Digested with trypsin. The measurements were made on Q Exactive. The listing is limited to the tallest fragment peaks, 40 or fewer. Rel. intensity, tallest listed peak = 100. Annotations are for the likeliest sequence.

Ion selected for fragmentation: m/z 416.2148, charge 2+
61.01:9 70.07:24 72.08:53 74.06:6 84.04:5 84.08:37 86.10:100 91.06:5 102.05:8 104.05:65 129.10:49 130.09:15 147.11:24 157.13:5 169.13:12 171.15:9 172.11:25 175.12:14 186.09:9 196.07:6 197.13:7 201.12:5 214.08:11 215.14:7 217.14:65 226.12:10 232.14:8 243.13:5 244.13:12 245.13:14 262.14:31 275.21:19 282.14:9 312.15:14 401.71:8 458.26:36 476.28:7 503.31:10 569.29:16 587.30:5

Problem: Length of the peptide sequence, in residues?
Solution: Number of residues: 7.

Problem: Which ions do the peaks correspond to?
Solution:
y1 +K	147.11
y2 +D	262.14
y4 +PV	458.26
y5 +E	587.30
b2 +ML	245.13
y1-H2O	129.10
y1-NH3	130.09
y2-H2O	244.13
y5-H2O	569.29
a2	217.14
internal PV-CO	169.13
internal PV	197.13
internal LE-CO	215.14
internal LE	243.13
internal PVD	312.15
P immonium	70.07
V immonium	72.08
E-H2O immonium	84.04
K-NH3 immonium	84.08
L/I immonium	86.10
E immonium	102.05
M immonium	104.05

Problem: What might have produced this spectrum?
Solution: MLEPVDK [95%]